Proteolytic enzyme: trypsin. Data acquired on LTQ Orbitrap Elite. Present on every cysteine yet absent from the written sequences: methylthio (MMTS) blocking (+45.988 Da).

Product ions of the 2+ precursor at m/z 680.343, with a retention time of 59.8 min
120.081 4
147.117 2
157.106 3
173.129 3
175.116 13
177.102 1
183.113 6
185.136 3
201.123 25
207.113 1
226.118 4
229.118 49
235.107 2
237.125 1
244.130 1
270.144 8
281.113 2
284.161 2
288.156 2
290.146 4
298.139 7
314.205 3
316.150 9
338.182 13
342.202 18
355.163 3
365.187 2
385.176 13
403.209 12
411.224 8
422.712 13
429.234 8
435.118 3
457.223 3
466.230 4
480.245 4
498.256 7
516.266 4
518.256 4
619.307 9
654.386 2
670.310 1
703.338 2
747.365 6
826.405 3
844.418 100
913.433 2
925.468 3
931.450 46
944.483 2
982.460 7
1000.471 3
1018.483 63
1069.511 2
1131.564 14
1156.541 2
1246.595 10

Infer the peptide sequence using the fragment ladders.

Precursor m/z 680.343, charge 2+, neutral mass 1358.671 Da.

The y-ion series, read from the C-terminus, with a start of 19.018 (water plus a proton):
y2 290.146: +271.128 = a gap, perhaps D + R
y4 518.256: +228.110 = a gap, perhaps D + L/I, or E + V, or M + P
y5 619.307: +101.051 = T
y6 747.365: +128.058 = Q
y7 844.418: +97.053 = P
y8 931.450: +87.032 = S
y9 1018.483: +87.033 = S
y10 1131.564: +113.081 = L/I
y11 1246.595: +115.031 = D
From the final y ion to the full peptide (MH+): 113.08 = L/I

b ions in order from the N-terminus, measured from a proton (1.007):
b2 229.118: +228.111 = a gap, perhaps D + L/I, or E + V, or M + P
b3 342.202: +113.084 = L/I
b4 429.234: +87.032 = S
b5 516.266: +87.032 = S

Combined: LDLSSPQT<gap 228.110><gap 271.128>. These steps give only the mass of each gap. L is written for L/I.

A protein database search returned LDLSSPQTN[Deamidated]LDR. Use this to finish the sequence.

N[Deamidated]L weighs 228.111, for the gap of 228.110.
DR weighs 271.128, for the gap of 271.128.
Calculated mass 1358.668 Da; observed 1358.671 Da.

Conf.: very likely
Ion assignments: a2 = 201.123; internal-PQ = 226.118; b2 = 229.118; internal-LSS-H2O = 270.144; internal-LSS = 288.156; y2 = 290.146; internal-DLS-H2O = 298.139; a3 = 314.205; internal-DLS = 316.150; b3 = 342.202; b4-H2O = 411.224; y7++ = 422.712; b4 = 429.234; y8-H2O++ = 457.223; y8++ = 466.230; b5-H2O = 498.256; b5 = 516.266; y4 = 518.256; y5 = 619.307; internal-PQTN[Deamidated]LD = 670.310; y6 = 747.365; y7-H2O = 826.405; y7 = 844.418; y8-H2O = 913.433; y8 = 931.450; y9-H2O = 1000.471; y9 = 1018.483; y10 = 1131.564; y11 = 1246.595